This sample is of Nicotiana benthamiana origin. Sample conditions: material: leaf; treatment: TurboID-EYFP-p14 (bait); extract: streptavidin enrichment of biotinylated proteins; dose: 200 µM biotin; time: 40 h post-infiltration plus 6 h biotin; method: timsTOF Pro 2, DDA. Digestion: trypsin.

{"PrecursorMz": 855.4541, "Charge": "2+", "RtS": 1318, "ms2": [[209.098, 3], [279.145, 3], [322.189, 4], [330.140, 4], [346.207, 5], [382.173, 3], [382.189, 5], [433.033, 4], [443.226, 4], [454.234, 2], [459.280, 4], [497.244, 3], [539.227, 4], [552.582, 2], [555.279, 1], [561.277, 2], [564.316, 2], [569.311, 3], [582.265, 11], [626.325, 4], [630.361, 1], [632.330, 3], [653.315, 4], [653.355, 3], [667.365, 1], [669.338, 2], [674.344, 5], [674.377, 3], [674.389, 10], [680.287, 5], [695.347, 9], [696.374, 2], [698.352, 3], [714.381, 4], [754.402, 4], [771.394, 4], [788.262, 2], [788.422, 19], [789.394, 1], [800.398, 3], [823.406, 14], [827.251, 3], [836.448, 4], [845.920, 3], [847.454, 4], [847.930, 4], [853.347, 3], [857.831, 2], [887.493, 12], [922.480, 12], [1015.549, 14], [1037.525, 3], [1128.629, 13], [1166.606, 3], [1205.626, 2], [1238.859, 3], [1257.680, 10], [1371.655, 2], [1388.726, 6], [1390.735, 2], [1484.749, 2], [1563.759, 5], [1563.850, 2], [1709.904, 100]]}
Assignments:
322.189 b3
330.140 int. NGGT
346.207 y3
382.189 int. HLM
582.265 b5
674.344 b13-NH3(2+)
674.389 y7
695.347 b6
771.394 y8-NH3
788.422 y8
823.406 b7
887.493 y9
922.480 b8
1015.549 y10
1128.629 y11
1257.680 y12
1388.726 y13
1484.749 y14-NH3
1709.904 precursor
Top candidate: AHLMEIQVNGGTIAQK
Estimated confidence: almost certain, 99%
Elemental formula: C73H124N22O23S | Monoisotopic mass: 1708.8930 Da | Precursor mass error: +0.4 ppm | Backbone bonds with an ion: 8 of 15 | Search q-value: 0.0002